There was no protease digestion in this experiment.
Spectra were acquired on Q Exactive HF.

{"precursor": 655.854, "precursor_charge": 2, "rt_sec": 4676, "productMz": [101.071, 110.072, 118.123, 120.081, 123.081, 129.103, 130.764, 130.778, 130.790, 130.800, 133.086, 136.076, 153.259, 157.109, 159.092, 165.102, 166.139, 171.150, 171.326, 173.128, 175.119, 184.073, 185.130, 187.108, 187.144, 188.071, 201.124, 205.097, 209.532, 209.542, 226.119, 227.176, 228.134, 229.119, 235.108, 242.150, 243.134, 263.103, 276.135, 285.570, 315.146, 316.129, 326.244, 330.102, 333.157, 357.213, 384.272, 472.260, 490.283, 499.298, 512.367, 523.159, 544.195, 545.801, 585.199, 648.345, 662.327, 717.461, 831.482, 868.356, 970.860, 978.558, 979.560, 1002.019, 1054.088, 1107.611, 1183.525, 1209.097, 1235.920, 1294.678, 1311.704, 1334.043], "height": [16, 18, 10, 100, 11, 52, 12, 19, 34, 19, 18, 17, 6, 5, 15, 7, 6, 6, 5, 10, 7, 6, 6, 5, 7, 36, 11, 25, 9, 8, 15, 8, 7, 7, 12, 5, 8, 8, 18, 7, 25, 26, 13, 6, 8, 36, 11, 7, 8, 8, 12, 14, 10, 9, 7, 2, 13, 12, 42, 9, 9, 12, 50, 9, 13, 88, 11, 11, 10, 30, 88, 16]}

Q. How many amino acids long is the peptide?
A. Its length is 10 residues.

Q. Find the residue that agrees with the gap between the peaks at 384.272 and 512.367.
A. Delta = 128.095; match: lysine (K) (residue mass 128.095).

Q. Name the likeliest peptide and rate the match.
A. RVKKGFDFQW (confident)

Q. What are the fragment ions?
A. y1 (205.097), y2 (333.157), b3 (384.272), b4 (512.367), b7 (831.482), b8 (978.558), y2-18 (315.146), y2-17 (316.129), Q immonium (101.071), F immonium (120.081), W immonium (159.092)